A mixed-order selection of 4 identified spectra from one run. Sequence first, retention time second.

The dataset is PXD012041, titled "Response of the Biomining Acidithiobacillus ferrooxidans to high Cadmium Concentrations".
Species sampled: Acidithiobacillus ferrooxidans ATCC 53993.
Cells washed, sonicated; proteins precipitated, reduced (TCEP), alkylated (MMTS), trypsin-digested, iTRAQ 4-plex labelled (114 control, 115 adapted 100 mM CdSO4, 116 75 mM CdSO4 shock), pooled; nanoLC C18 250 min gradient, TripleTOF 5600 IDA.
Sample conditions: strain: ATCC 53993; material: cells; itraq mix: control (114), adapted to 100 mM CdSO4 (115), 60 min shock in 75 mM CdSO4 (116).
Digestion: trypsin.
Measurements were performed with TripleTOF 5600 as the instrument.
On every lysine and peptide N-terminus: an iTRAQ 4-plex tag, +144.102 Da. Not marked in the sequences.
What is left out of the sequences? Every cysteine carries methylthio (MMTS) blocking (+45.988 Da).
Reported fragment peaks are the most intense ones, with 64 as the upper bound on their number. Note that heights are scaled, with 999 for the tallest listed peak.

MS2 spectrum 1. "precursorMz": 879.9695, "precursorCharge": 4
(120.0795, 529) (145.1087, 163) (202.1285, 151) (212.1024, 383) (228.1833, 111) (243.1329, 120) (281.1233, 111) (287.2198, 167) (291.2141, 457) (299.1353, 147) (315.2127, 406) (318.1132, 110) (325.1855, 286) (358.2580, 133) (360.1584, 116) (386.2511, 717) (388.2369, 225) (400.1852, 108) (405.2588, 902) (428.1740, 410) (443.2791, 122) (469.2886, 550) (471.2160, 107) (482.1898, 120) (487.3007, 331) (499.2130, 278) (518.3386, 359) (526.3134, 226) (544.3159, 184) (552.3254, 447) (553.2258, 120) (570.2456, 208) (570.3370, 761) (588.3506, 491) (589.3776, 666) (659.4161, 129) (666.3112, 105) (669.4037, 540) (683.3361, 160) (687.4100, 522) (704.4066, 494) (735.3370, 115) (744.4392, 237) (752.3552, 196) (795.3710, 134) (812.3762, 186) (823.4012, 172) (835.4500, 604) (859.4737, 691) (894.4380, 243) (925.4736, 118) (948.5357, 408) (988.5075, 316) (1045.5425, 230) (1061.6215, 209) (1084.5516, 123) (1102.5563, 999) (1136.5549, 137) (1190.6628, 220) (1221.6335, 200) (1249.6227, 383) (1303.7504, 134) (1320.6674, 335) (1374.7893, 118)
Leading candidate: GLATTVGDEGGFAPNLPSNEAALELLMDAINK (0.99)
Peaks accounted for: 120.0795 = Imm-F | 145.1087 = cleaved tag | 202.1285 = b1 | 212.1024 = int(PN) | 243.1329 = int(LE) | 281.1233 = int(PSN-H2O) | 287.2198 = a2 | 291.2141 = y1 | 299.1353 = int(PSN) | 315.2127 = b2 | 318.1132 = int(MDA) | 325.1855 = int(PNL) | 358.2580 = a3 | 360.1584 = int(LMD) | 386.2511 = b3 | 388.2369 = y2-NH3 | 405.2588 = y2 | 469.2886 = b4-H2O | 487.3007 = b4 | 499.2130 = int(PSNEA) | 518.3386 = y3 | 570.3370 = b5-H2O | 588.3506 = b5 | 589.3776 = y4 | 669.4037 = b6-H2O | 687.4100 = b6 | 704.4066 = y5 | 744.4392 = b7 | 835.4500 = y6 | 859.4737 = b8 | 948.5357 = y7 | 988.5075 = b9 | 1045.5425 = b10 | 1061.6215 = y8 | 1084.5516 = b11-H2O | 1102.5563 = b11 | 1190.6628 = y9 | 1221.6335 = a12 | 1249.6227 = b12 | 1303.7504 = y10 | 1320.6674 = b13 | 1374.7893 = y11
Retention time: 188.2 min

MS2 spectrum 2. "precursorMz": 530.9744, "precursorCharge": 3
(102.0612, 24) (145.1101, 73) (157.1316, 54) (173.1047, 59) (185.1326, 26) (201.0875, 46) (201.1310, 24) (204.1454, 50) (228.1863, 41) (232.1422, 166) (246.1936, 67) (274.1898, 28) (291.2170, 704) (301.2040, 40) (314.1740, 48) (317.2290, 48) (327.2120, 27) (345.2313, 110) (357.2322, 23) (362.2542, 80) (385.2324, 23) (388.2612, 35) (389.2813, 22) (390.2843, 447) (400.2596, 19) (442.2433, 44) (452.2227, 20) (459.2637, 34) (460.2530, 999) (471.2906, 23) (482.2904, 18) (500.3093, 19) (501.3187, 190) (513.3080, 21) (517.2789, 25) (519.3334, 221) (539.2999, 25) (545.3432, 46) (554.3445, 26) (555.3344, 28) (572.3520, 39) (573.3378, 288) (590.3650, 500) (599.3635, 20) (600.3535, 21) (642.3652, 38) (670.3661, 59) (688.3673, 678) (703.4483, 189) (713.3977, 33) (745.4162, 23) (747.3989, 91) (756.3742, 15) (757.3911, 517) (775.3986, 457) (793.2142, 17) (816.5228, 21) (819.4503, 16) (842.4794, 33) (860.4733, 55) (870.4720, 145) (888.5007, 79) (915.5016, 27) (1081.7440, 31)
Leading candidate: SLDLDSIIAEVK (0.99)
Peaks accounted for: 145.1101 = cleaved tag | 201.0875 = int(AE) | 204.1454 = a1 | 232.1422 = b1 | 274.1898 = y1-NH3 | 291.2170 = y1 | 314.1740 = int(IAE) | 317.2290 = a2 | 327.2120 = b2-H2O | 345.2313 = b2 | 390.2843 = y2 | 400.2596 = y6-NH3^2 | 442.2433 = b3-H2O | 460.2530 = b3 | 501.3187 = y3-H2O | 519.3334 = y3 | 545.3432 = a4 | 555.3344 = b4-H2O | 572.3520 = y4-H2O | 573.3378 = b4 | 590.3650 = y4 | 688.3673 = b5 | 703.4483 = y5 | 747.3989 = a6 | 757.3911 = b6-H2O | 775.3986 = b6 | 870.4720 = b7-H2O
Retention time: 143.4 min

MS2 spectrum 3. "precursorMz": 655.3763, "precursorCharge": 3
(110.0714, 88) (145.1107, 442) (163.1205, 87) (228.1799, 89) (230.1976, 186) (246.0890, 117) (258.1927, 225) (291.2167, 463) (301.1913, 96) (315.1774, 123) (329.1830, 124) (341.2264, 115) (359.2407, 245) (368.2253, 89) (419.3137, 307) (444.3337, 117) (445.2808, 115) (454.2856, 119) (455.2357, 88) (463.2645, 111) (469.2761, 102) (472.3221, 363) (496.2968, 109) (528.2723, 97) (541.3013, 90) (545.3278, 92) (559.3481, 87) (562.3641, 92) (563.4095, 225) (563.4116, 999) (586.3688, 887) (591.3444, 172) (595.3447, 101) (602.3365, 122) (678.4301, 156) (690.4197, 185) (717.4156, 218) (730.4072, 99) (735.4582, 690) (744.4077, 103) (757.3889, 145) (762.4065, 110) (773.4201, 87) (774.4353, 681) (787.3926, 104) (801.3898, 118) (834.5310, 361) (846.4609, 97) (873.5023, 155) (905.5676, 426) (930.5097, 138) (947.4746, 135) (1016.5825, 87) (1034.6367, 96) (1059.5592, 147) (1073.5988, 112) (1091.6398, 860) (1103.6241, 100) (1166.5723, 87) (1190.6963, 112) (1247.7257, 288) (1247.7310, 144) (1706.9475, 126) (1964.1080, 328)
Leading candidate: ITLNMGVGEAVGDKK (0.99)
Peaks accounted for: 145.1107 = cleaved tag | 230.1976 = a1 | 246.0890 = int(NM) | 258.1927 = b1 | 291.2167 = y1 | 329.1830 = int(TLN) | 341.2264 = b2-H2O | 359.2407 = b2 | 444.3337 = a3 | 472.3221 = b3 | 563.4116 = y2 | 586.3688 = b4 | 678.4301 = y3 | 717.4156 = b5 | 735.4582 = y4 | 757.3889 = b6-NH3 | 774.4353 = b6 | 834.5310 = y5 | 873.5023 = b7 | 905.5676 = y6 | 930.5097 = b8 | 1016.5825 = y7-H2O | 1059.5592 = b9 | 1073.5988 = y8-H2O | 1091.6398 = y8 | 1190.6963 = y9 | 1247.7257 = y10 | 1706.9475 = y14
Retention time: 88.1 min

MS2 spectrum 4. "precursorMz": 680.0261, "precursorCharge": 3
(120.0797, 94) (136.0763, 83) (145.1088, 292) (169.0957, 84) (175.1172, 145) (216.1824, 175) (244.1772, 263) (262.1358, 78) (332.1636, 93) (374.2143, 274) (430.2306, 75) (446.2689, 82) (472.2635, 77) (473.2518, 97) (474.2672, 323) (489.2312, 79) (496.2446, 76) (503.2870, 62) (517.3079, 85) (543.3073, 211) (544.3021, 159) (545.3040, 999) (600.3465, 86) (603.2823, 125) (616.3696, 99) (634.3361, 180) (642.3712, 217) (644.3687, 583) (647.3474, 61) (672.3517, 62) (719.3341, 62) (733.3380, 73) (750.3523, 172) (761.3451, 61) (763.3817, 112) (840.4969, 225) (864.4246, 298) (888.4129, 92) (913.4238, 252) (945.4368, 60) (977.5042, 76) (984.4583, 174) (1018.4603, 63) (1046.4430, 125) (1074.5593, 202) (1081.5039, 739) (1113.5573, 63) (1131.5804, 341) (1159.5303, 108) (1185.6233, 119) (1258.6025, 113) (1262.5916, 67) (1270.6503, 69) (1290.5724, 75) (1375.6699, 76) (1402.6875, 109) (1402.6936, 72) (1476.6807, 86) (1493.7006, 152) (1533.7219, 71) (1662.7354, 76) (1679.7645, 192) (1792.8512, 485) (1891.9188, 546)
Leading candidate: VTEAVITVPAYFNDAQR (0.99)
Peaks accounted for: 120.0797 = Imm-F | 136.0763 = Imm-Y | 145.1088 = cleaved tag | 169.0957 = int(PA) | 175.1172 = y1 | 216.1824 = a1 | 244.1772 = b1 | 374.2143 = y3 | 446.2689 = a3 | 474.2672 = b3 | 517.3079 = a4 | 545.3040 = b4 | 603.2823 = y5 | 644.3687 = b5 | 750.3523 = y6 | 840.4969 = b7-H2O | 984.4583 = y8 | 1081.5039 = y9
Retention time: 120.5 min